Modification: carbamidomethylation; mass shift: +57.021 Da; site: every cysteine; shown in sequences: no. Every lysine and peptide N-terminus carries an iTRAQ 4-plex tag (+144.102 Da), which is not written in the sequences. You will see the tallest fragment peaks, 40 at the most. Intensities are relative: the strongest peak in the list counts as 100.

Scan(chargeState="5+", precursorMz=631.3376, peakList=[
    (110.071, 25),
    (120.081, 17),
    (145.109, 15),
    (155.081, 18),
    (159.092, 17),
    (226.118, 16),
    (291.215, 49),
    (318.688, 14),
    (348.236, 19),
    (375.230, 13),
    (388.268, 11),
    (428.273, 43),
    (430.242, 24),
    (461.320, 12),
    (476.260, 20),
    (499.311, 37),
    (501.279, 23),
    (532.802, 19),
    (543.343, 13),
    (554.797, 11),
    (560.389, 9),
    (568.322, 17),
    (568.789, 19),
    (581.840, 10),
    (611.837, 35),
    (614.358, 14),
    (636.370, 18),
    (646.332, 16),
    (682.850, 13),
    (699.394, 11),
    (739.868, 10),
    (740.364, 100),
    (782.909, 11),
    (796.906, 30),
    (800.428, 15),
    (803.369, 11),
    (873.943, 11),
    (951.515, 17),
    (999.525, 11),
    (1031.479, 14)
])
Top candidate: VADALAS(+27.99)AAGHLDDLPGALSALSDLHAHK [85%]; or something else [15%]
Modifications: formylation on S7 | Formula: C132[13C]6H222N38[15N]2O44 | Share of listed intensity explained: 76% | Protein: Hemoglobin subunit alpha (Hba, P01942) | Taxon: Mus musculus | Measured neutral mass: 3151.652 Da | Residues whose order the peaks leave open: V1-D3, A6-S7, A8-G10, L12-D13, P16-G17, A18-L19, S23-D24
Peak annotations: 110.071: imm(H), 145.109: intact tag, 155.081: internal PG, 226.118: internal PGA, 291.215: y1, 318.688: y4²⁺, 375.230: y5²⁺, 428.273: y2, 430.242: b3, 476.260: y7²⁺, 499.311: y3, 501.279: b4, 532.802: y8²⁺, 568.322: y9²⁺, 568.789: b11²⁺, 611.837: y10²⁺, 614.358: b5, 636.370: y4, 682.850: b13²⁺, 740.364: b14²⁺, 796.906: b15²⁺, 800.428: b7, 873.943: b17²⁺, 951.515: y7, 999.525: b10

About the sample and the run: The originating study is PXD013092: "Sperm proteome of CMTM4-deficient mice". The sample is from Mus musculus. Conditions of this sample: material: sperm; itraq mix: Cmtm4 knockout and wild type. The protease here was trypsin. Instrument of acquisition: Q Exactive.